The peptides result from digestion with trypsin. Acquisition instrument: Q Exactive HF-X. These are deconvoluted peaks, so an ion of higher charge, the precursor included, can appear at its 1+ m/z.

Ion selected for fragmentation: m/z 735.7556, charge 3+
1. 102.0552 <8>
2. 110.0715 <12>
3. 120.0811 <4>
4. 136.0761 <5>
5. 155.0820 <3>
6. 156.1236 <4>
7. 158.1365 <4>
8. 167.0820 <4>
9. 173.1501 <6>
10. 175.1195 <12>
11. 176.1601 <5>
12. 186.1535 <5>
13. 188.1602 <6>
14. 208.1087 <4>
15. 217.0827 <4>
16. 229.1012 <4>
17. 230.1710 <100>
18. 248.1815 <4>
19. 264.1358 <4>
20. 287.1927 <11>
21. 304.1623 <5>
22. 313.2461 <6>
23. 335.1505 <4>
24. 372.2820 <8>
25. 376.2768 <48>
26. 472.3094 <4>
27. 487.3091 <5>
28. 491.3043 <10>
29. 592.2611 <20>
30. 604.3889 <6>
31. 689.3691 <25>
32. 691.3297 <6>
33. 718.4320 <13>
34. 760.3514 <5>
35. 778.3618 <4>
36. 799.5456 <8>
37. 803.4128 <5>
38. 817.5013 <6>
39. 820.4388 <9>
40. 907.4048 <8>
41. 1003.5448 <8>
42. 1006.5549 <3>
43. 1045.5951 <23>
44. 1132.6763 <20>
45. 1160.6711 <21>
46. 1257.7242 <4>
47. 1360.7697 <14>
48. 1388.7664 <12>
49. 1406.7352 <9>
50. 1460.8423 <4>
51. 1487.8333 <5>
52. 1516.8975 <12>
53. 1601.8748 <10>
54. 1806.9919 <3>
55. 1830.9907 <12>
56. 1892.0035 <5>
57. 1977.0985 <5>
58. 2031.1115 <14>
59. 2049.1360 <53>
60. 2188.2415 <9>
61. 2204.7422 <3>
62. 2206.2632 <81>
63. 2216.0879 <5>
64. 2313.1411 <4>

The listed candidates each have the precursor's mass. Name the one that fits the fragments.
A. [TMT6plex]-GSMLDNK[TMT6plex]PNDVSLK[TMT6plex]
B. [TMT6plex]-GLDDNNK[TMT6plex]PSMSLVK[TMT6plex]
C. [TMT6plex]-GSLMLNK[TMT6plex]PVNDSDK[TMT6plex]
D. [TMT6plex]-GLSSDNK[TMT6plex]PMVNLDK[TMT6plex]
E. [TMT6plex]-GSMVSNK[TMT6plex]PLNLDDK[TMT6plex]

D, i.e. [TMT6plex]-GLSSDNK[TMT6plex]PMVNLDK[TMT6plex]. Series b and y, matched ions: 2 for A, 2 for B, 6 for C, 16 for D and 3 for E.

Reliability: 0.99
Ions assigned:
- whole tag, 230.1710
- y1, 376.2768
- b5, 689.3691
- y7, 1045.5951
- b7, 1160.6711
- a7, 1132.6763
- a9, 1360.7697
- y4, 718.4320
- y9, 1516.8975
- b9, 1388.7664
- b1, 287.1927
- y2, 491.3043
- b11, 1601.8748
- a2, 372.2820
- y3, 604.3889
- y5, 817.5013
- b6, 803.4128
- b3, 487.3091
- b10, 1487.8333
- b8, 1257.7242